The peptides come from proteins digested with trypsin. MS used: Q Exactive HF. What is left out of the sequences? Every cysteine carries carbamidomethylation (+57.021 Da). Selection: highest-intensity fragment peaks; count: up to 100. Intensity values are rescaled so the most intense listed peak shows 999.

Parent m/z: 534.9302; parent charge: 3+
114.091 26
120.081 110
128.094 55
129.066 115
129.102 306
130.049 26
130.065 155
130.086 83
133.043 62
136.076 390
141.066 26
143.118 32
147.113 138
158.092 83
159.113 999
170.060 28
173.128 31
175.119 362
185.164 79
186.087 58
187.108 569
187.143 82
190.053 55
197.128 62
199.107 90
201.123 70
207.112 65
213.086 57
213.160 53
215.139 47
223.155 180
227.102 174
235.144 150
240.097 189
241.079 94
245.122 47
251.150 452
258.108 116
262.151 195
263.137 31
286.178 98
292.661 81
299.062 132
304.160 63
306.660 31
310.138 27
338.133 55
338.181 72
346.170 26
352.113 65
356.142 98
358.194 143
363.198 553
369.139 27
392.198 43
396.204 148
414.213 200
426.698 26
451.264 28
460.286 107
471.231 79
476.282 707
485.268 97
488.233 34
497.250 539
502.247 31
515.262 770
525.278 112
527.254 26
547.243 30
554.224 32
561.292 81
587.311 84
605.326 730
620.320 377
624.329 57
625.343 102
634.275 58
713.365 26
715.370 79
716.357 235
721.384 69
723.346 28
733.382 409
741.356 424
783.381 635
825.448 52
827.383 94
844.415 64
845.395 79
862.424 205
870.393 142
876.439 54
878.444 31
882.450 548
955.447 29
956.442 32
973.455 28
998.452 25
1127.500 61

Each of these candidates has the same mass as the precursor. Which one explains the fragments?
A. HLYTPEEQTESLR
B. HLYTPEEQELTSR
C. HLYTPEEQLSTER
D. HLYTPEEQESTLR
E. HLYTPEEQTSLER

B (HLYTPEEQELTSR).

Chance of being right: 99%
Explained peaks:
- imm Y, 136.08
- y1-NH3, 158.09
- y1, 175.12
- internal LT-CO, 187.14
- internal LT-H2O, 197.13
- internal TP, 199.11
- internal LT, 215.14
- a2, 223.16
- internal PE, 227.10
- internal EQ-H2O, 240.10
- y2-NH3, 245.12
- b2, 251.15
- internal EQ, 258.11
- y2, 262.15
- b5++, 306.66
- internal PEE-H2O, 338.13
- y3-NH3, 346.17
- internal PEE, 356.14
- y6-H2O++, 358.19
- y3, 363.20
- b3-H2O, 396.20
- b3, 414.21
- b7-H2O++, 426.70
- y4, 476.28
- b4-H2O, 497.25
- b4, 515.26
- y5-H2O, 587.31
- y5, 605.33
- a6, 713.37
- y6-H2O, 715.37
- y6-NH3, 716.36
- b6-H2O, 723.35
- y6, 733.38
- b6, 741.36
- y7-H2O, 844.42
- y7-NH3, 845.40
- y7, 862.42
- b7, 870.39
- y8-H2O, 973.46
- b8, 998.45
- b9, 1127.50